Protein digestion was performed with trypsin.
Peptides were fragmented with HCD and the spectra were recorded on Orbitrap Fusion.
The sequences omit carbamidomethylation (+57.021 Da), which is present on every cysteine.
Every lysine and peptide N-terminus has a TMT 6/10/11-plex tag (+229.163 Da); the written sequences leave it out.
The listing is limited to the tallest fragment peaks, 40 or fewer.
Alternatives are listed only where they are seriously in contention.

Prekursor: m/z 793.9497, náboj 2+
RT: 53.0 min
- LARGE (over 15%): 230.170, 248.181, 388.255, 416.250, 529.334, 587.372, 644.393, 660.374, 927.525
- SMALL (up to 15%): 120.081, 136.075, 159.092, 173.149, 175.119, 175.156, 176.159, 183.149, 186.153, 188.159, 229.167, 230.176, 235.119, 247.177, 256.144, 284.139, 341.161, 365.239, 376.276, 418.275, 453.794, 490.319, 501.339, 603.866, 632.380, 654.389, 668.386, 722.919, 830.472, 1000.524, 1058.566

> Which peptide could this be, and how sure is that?
WLMPWGPNK
Confidence in the match: very high

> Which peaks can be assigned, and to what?
y1 (376.28), y2 (490.32), y3 (587.37), y4 (644.39), y5 (830.47), y6 (927.53), y7 (1058.57), b1 (416.25), b2 (529.33), b3 (660.37), b6 (1000.52), a1 (388.26), a2 (501.34), a3 (632.38), int. PW-CO (256.14), int. PW (284.14), int. PWG (341.16), immonium W (159.09), whole tag (230.17)

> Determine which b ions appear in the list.
b1, b2, b3 and b6.

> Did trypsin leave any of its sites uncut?
There are none.

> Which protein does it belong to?
Protein wntless homolog (Wls, Q6P689), residues 62 to 70.

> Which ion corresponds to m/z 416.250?
m/z 416.250 is identified as b1, representing the first residue (W), charge 1+.